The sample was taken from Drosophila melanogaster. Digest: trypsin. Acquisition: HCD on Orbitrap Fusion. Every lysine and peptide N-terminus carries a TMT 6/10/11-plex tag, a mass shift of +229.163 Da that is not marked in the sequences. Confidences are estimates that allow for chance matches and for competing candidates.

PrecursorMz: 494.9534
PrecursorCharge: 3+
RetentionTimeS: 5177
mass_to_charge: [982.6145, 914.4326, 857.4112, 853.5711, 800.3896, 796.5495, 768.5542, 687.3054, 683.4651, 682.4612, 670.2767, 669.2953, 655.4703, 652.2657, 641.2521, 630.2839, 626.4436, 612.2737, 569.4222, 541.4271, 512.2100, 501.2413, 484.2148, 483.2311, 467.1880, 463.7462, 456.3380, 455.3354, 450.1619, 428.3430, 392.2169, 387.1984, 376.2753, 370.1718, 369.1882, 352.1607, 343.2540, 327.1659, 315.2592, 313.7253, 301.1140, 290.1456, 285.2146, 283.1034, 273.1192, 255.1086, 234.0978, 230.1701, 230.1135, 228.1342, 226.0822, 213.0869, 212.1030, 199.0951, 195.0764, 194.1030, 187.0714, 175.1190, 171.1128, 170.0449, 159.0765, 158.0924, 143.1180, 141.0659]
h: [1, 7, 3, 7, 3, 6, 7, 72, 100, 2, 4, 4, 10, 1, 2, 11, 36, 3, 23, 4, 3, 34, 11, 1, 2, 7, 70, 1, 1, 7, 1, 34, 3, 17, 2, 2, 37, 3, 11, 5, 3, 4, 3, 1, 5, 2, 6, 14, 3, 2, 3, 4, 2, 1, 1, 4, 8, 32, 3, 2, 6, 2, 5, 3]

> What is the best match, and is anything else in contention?
LLLGGLGENPDR
Probability: 0.99

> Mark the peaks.
683.47 (b5) | 687.31 (y6) | 456.34 (b2) | 343.25 (b1) | 626.44 (b4) | 501.24 (y4) | 387.20 (y3) | 175.12 (y1) | 569.42 (b3) | 370.17 (y3-17) | 230.17 (intact tag) | 630.28 (y5) | 484.21 (y4-17) | 315.26 (a1) | 655.47 (a5) | 187.07 (internal-GE) | 914.43 (y9) | 768.55 (a6) | 428.34 (a2) | 853.57 (b7) | 796.55 (b6) | 159.08 (internal-GE-28) | 143.12 (internal-LG-28) | 273.12 (y2-17) | 194.10 (y3^2) | 670.28 (y6-17) | 290.15 (y2) | 541.43 (a3) | 669.30 (y6-18) | 213.09 (internal-PD) | 800.39 (y7) | 612.27 (y5-18) | 171.11 (internal-LG) | 857.41 (y8) | 301.11 (internal-GEN) | 158.09 (y1-17) | 212.10 (internal-NP) | 228.13 (internal-LGG) | 369.19 (y3-18) | 982.61 (b8) | 283.10 (internal-GEN-18) | 483.23 (y4-18)

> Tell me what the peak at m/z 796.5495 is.
The ion b6 gives the peak at m/z 796.5495; it corresponds to the first 6 residues (LLLGGL), charge 1+.

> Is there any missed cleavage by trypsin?
None present.

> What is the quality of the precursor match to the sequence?
From the calculated m/z, 494.9541, an error of -1.4 ppm follows.

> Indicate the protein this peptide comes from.
GTP cyclohydrolase 1 (Pu, P48596), residues 150 to 161 (shared; other genes: 2).